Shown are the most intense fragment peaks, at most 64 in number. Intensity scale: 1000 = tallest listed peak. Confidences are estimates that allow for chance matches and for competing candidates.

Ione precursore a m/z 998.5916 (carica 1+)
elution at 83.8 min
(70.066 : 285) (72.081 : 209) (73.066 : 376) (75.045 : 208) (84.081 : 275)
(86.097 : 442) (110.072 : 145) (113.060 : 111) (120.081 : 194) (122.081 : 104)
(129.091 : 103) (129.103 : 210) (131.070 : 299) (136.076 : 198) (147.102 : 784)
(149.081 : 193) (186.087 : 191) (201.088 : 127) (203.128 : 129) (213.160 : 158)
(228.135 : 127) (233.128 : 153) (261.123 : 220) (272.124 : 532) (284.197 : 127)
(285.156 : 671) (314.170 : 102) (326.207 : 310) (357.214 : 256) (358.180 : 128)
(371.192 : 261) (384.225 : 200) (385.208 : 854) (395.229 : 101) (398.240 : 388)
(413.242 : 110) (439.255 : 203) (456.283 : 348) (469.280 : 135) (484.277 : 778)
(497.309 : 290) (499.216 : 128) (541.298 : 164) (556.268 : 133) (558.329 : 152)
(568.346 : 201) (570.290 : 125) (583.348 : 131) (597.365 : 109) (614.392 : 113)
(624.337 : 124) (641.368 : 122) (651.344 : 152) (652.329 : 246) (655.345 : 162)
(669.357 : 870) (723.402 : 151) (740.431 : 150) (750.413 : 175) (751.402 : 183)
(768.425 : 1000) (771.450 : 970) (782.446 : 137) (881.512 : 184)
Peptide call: AEALVGQVLV
Probability correct: 99%
Theoretical neutral mass: 997.5808 Da | Precursor mass error: +3.5 ppm | Intensity explained: 51% | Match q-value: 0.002 | Protein match: Conserved oligomeric Golgi complex subunit 2 (COG2, Q14746) | Location: 243-252 | Organism: Homo sapiens
Identified fragments: 72.081 -> imm(V); 86.097 -> imm(L/I); 201.088 -> b2; 213.160 -> y2-H2O; 272.124 -> b3; 284.197 -> internal ALV; 285.156 -> internal VGQ; 314.170 -> internal EAL; 357.214 -> a4; 384.225 -> internal VGQV; 385.208 -> b4; 398.240 -> internal LVGQ; 413.242 -> internal EALV; 456.283 -> a5; 484.277 -> b5; 541.298 -> b6; 597.365 -> y6-NH3; 614.392 -> y6; 651.344 -> b7-H2O; 652.329 -> b7-NH3; 669.357 -> b7; 740.431 -> a8; 750.413 -> b8-H2O; 751.402 -> b8-NH3; 768.425 -> b8; 881.512 -> b9

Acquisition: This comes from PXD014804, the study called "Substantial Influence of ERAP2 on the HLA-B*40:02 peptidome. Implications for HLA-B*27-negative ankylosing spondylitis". Species of origin: Homo sapiens. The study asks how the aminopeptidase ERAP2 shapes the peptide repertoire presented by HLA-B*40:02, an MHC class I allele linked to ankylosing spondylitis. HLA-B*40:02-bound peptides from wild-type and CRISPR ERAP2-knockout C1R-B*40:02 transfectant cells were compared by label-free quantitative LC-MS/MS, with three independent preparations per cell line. Sample details: strain: HMy2.C1R transfected with HLA-B*40:02; material: B lymphoblastoid cells; extract: HLA class I-bound peptides (W6/32 immunoaffinity, acid elution). No protease was added before measurement. Note that the data were acquired on Q Exactive with HCD fragmentation.